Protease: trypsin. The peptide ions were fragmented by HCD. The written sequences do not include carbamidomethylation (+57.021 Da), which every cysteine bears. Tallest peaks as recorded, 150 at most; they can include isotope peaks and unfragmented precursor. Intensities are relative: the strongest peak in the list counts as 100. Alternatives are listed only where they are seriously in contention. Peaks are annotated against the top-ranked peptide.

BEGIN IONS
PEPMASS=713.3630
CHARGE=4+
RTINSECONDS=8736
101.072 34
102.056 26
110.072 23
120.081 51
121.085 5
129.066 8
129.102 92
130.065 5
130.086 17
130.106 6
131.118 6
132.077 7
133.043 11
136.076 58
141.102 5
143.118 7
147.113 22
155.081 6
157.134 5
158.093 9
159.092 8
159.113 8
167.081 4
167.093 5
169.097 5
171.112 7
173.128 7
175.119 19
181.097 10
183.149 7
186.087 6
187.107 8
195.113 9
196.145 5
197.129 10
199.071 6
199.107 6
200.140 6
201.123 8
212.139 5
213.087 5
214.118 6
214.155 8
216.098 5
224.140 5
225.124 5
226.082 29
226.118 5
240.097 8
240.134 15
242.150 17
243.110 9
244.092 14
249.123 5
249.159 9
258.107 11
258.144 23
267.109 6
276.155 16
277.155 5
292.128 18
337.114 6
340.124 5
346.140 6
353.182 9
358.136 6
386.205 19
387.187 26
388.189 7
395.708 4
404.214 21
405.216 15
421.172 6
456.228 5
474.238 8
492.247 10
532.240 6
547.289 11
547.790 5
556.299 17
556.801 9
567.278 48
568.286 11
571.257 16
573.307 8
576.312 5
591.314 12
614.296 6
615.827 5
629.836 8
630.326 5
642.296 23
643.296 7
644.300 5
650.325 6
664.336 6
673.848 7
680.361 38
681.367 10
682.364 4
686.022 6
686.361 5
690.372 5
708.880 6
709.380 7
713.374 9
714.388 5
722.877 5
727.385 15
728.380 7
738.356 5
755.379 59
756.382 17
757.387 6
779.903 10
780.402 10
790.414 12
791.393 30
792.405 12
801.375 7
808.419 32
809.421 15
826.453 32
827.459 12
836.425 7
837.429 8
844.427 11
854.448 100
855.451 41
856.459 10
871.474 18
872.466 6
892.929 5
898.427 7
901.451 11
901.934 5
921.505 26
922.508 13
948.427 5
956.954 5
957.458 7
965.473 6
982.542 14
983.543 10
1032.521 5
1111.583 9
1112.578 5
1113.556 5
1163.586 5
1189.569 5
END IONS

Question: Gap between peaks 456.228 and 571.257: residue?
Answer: The residue matching the gap of 115.029 is aspartate (D), residue mass 115.027.

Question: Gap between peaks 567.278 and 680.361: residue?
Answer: It works out to 113.083, which fits leucine or isoleucine (L/I) (residue mass 113.084).

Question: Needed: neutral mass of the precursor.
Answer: First m/z − 1.00728, then × 4: 2849.423 Da.

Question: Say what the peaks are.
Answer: 854.45 = b(8); 129.10 = y(1)-H2O; 755.38 = b(7); 136.08 = immonium Y; 120.08 = immonium F; 567.28 = y(4); 855.45 = b(8) isotope; 680.36 = y(5); 101.07 = immonium Q; 826.45 = a(8); 808.42 = y(6); 791.39 = y(6)-NH3; 226.08 = int NE-H2O; 387.19 = y(3)-NH3; 921.51 = y(7); 102.06 = immonium E; 642.30 = b(6); 258.14 = y(2)-H2O; 147.11 = y(1); 404.21 = y(3); 386.21 = y(3)-H2O; 292.13 = int YQ; 242.15 = int QL; 130.09 = y(1)-NH3; 556.30 = b(10)++; 756.38 = b(7) isotope; 571.26 = b(5); 276.16 = y(2); 727.39 = a(7); 405.22 = int KEF; 809.42 = y(6) isotope; 982.54 = b(9); 244.09 = int NE; 922.51 = y(7) isotope; 790.41 = y(6)-H2O; 827.46 = a(8) isotope; 901.45 = b(16)++; 547.29 = b(10)-H2O++; 258.11 = int QE; 844.43 = b(15)++; 568.29 = y(4) isotope; 856.46 = b(8) 2nd isotope; 780.40 = b(14)++ isotope; 681.37 = y(5) isotope; 492.25 = int KEFS; 983.54 = b(9) isotope; 779.90 = b(14)++; 1111.58 = b(10); 556.80 = b(10)++ isotope; 243.11 = int NQ; 158.09 = a(2); 249.16 = int LY-CO; 837.43 = b(8)-NH3; 629.84 = b(11)++; 573.31 = y(9)-H2O++; 159.11 = int SV-CO; 240.10 = int QE-H2O; 187.11 = int SV; 214.16 = int QL-CO; 388.19 = y(3)-NH3 isotope; 957.46 = b(17)-NH3++ isotope; 643.30 = b(6) isotope; 421.17 = int YQE; 186.09 = b(2); 664.34 = b(12)-H2O++; 965.47 = b(17)++; 214.12 = int VN; 614.30 = a(6); 130.11 = y(1)-H2O isotope; 358.14 = int NEN; 757.39 = b(7) 2nd isotope; 722.88 = b(13)++; 456.23 = b(4); 216.10 = int NE-CO; 1112.58 = b(10) isotope; 738.36 = b(7)-NH3; 340.12 = int NEN-H2O; 547.79 = b(10)-H2O++ isotope; 892.93 = b(16)-NH3++; 169.10 = int SV-H2O; 277.16 = int LY; 644.30 = b(6) 2nd isotope; 956.95 = b(17)-NH3++; 121.09 = immonium F isotope; 395.71 = y(6)-H2O++; 682.36 = y(5) 2nd isotope

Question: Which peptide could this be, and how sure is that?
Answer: NANRDALVKEFSVNENQLQLYQEK, probability 99%

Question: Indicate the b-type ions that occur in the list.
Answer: b2, b4, b5, b6, b7, b8, b9, b10, b11, b13, b14, b15, b16 and b17.